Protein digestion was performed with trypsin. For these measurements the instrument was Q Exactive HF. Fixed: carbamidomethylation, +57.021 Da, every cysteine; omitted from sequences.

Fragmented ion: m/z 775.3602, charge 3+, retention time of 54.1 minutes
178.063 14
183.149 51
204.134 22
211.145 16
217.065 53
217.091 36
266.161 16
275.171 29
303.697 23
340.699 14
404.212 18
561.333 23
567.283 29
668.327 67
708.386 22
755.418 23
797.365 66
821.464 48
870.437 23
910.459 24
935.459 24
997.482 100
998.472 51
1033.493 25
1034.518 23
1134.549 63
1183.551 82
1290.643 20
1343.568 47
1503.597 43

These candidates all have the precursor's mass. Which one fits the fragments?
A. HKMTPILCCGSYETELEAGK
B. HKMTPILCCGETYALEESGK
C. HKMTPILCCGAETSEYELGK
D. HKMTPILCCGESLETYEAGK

Chosen: D (HKMTPILCCGESLETYEAGK). Matches (b and y ions) = 9 for A, 8 for B, 7 for C and 14 for D.

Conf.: 99%
Peaks accounted for: {"183.15": "int(PI-CO)", "204.13": "y2", "211.15": "int(PI)", "266.16": "b2", "275.17": "y3", "404.21": "y4", "567.28": "y5", "668.33": "y6", "708.39": "b6", "797.37": "y7", "821.46": "b7", "910.46": "y8", "997.48": "y9", "1183.55": "y11", "1343.57": "y12", "1503.60": "y13"}